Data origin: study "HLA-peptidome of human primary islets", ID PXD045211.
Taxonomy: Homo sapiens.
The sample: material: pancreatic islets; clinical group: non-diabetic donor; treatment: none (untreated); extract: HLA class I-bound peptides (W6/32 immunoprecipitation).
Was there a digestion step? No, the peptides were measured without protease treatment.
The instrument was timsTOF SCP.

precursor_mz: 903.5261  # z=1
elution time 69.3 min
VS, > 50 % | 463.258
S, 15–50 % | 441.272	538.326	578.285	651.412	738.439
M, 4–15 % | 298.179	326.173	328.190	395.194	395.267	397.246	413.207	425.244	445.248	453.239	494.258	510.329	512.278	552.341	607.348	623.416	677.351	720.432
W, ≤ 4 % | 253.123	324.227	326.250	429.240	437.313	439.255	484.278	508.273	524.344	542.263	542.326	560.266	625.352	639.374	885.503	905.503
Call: IIVDPLSF
Reliability: 99%
PTMs: none
Theoretical neutral mass: 902.5113 Da
Error: +8.3 ppm
From protein: Catenin alpha-1 (CTNNA1, P35221)
Protein's organism: Homo sapiens
Order not shown by the fragments: none
Fragment assignments:
- y2, 253.123
- internal-PLS, 298.179
- internal-DPL, 326.173
- b3, 326.250
- internal-IVD, 328.190
- internal-DPLS, 413.207
- internal-IVDP, 425.244
- b4, 441.272
- y4-H2O, 445.248
- y4, 463.258
- a5, 510.329
- b5, 538.326
- y5-H2O, 560.266
- y5, 578.285
- a6, 623.416
- b6, 651.412
- y6, 677.351
- b7-H2O, 720.432
- b7, 738.439
- precursor-H2O, 885.503